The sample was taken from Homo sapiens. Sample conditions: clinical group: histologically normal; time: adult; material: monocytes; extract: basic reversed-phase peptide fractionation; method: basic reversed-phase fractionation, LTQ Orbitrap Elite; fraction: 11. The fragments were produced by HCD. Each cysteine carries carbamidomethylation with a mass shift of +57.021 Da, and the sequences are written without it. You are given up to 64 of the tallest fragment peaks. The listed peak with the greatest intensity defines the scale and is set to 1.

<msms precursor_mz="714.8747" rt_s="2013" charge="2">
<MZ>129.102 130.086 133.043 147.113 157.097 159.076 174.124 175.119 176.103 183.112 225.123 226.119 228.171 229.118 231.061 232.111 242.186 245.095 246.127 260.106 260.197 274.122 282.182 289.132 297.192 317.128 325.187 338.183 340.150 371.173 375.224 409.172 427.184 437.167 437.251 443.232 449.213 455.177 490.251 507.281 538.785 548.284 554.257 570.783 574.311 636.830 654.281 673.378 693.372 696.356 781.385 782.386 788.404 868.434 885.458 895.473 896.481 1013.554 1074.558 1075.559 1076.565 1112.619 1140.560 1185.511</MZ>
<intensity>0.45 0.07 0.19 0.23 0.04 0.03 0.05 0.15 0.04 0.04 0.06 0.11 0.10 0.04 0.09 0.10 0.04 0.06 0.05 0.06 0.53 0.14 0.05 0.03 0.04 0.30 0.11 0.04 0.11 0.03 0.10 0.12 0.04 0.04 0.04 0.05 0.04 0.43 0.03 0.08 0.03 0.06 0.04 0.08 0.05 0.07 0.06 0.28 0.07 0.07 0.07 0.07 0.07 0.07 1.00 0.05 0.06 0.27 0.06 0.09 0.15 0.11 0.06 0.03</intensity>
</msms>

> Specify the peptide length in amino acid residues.
11 residues.

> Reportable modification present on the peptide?
Yes, modified as follows: carbamylation on the N-terminus.

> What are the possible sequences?
[+43.0058]-LCVKPDVHVYR
Confidence: very high, 99%

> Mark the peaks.
175.119: y1; 338.183: y2; 437.251: y3; 574.311: y4; 673.378: y5; 788.404: y6; 885.458: y7; 443.232: y7^2; 1013.554: y8; 507.281: y8^2; 1112.619: y9; 636.830: y10^2; 157.097: b1; 317.128: b2; 868.434: y7-NH3; 129.102: a1; 289.132: a2; 228.171: internal-VK; 232.111: internal-CV-CO; 260.106: internal-CV; 449.213: internal-PDVH; 548.284: internal-PDVHV; 133.043: C(cam) immonium

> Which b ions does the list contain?
b1 and b2.

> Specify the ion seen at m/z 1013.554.
What appears at m/z 1013.554 is y8, namely the last 8 residues (KPDVHVYR), charge 1+.

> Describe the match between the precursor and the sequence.
The m/z calculates to 714.8745, so the error is +0.3 ppm.

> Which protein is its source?
Adaptin ear-binding coat-associated protein 2 (NECAP2, Q9NVZ3), residues 10 to 20.